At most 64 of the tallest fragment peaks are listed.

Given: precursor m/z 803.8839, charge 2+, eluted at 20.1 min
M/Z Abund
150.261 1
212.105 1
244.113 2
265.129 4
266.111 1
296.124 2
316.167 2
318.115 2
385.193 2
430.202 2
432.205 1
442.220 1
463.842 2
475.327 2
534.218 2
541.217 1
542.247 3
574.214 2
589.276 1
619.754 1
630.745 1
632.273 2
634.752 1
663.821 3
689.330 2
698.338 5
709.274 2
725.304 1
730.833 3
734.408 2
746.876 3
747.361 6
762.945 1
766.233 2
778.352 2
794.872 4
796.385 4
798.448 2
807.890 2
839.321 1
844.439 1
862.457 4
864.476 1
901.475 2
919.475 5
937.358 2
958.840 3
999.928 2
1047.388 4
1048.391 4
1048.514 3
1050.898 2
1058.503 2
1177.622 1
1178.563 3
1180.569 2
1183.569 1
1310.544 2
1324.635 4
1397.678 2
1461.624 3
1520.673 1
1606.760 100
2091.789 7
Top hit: NPAFEEGEEESKIK
Match probability: 99%
Modified residues: none | Calculated mass: 1605.7522 Da | Error: +0.6 ppm | Backbone bonds with an ion: 9 of 13 | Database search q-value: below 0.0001 | Protein match: Protein CR006 P-loop domain-containing protein (Fjoh_4395, A5FBL3) | Observed mass: 1605.753 Da | Residues the ladder does not order: S11-I13
Assignments: 475.33 is y4+, 862.46 is y7+, 919.48 is y8+, 1048.51 is y9+, 589.28 is y10++, 1324.64 is y11+, 698.34 is y12++, 746.88 is y13++, 212.11 is b2+, 430.20 is b4+, 730.83 is b13++, 844.44 is y7-H2O+, 901.48 is y8-H2O+, 689.33 is y12-H2O++, 265.13 is b3-H2O+, 266.11 is b3-NH3+, 794.87 is precursor-H2O++, 1606.76 is precursor+

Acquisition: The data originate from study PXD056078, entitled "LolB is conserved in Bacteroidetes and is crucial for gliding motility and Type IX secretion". Origin (species): Flavobacterium johnsoniae. Proteins were proteolysed with trypsin. For these measurements the instrument was timsTOF Pro.